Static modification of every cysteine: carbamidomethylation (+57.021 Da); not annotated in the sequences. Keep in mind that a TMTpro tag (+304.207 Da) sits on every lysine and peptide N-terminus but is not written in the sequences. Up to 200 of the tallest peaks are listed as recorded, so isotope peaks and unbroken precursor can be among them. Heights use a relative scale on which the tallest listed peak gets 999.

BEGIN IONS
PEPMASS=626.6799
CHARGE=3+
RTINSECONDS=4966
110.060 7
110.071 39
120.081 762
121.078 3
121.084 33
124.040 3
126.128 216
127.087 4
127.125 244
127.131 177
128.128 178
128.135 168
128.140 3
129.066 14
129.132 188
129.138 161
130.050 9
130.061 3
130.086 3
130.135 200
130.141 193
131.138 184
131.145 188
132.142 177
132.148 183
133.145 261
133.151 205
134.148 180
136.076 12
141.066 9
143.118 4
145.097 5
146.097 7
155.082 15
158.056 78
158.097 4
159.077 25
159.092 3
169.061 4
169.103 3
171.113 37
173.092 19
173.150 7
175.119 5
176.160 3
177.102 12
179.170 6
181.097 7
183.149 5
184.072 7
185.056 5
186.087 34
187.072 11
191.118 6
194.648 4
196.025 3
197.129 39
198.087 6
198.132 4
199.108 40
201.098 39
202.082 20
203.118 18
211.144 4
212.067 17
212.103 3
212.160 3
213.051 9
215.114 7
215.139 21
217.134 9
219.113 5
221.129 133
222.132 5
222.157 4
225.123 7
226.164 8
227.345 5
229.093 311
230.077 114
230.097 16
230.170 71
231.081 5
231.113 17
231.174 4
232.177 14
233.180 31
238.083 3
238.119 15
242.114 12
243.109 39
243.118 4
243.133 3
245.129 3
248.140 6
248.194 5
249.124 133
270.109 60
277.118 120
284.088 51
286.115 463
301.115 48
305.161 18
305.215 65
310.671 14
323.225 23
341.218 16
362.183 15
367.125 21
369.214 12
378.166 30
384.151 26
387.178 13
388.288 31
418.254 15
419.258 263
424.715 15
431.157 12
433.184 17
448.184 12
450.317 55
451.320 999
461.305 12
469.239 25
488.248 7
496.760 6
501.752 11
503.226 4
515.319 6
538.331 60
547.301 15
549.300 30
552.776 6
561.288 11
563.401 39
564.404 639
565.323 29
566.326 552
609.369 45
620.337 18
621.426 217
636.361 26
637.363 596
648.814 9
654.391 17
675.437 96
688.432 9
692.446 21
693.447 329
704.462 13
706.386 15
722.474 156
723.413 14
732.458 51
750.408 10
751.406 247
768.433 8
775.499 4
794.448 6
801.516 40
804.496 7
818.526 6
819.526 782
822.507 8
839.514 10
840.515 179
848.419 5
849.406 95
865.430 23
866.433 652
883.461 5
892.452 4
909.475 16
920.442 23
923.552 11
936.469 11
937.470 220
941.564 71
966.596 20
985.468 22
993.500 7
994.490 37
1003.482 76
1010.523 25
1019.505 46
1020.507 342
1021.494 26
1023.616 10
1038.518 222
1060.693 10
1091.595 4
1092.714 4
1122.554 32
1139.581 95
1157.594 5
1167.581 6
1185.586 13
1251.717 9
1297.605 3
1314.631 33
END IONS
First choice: NFANDATFEIK
Estimated probability: 0.99
Elemental formula: C73[13C]14H134N16[15N]4O25 | Calculated mass: 1877.0180 Da | Share of listed intensity explained: 73% | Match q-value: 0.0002 | Neutral mass: 1877.018 Da | Order not shown by the fragments: none
Explained peaks: y1 = 451.320, y1^2+ = 226.164, y2 = 564.404, y3 = 693.447, y4 = 840.515, y5 = 941.564, b1 = 419.258, b2 = 566.326, b3 = 637.363, b4 = 751.406, b5 = 866.433, b6 = 937.470, b7 = 1038.518, b8 = 1185.586, b9 = 1314.631, y3-H2O = 675.437, y4-H2O = 822.507, y5-H2O = 923.552, b2-NH3 = 549.300, b3-NH3 = 620.337, b5-H2O = 848.419, b5-NH3 = 849.406, b6-NH3 = 920.442, b7-H2O = 1020.507, b7-NH3 = 1021.494, b8-H2O = 1167.581, b9-NH3 = 1297.605, a2 = 538.331, a3 = 609.369, a4 = 723.413, a6 = 909.475, a7 = 1010.523, a8 = 1157.594, int(AT-CO) = 145.097, int(AT-H2O) = 155.082, int(DA-CO) = 159.077, int(AT) = 173.092, int(AN) = 186.087, int(DA) = 187.072, int(FA-CO) = 191.118, int(ND-CO) = 202.082, int(EI-CO) = 215.139, int(FA) = 219.113, int(TF-CO) = 221.129, int(EI-H2O) = 225.123, int(ND) = 230.077, int(TF-H2O) = 231.113, int(EI) = 243.133, int(TF) = 249.124, int(FE) = 277.118, int(AND) = 301.115, int(TFE) = 378.166, int(FAND) = 448.184, imm. F = 120.081, tag ion = 305.215, tag reporter = 126.128, tag reporter = 127.125, tag reporter = 127.131, tag reporter = 128.128, tag reporter = 128.135, tag reporter = 128.140, tag reporter = 129.132, tag reporter = 129.138, tag reporter = 130.135, tag reporter = 130.141, tag reporter = 131.138, tag reporter = 131.145, tag reporter = 132.142, tag reporter = 132.148, tag reporter = 133.145, tag reporter = 133.151, tag reporter = 134.148, imm. F M+1 = 121.084, int(TF-CO) M+1 = 222.132, int(ND) M+1 = 231.081

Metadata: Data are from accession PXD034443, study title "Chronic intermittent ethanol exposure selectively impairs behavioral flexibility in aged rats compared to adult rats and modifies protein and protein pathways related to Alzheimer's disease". The sample was prepared from Rattus norvegicus. Sample conditions: material: hippocampus; time: young adult (8 weeks old at start); tmt mix: ethanol gavage and water gavage rats; fraction: 2. Digestion enzyme: trypsin. The instrument in this experiment was Q Exactive HF.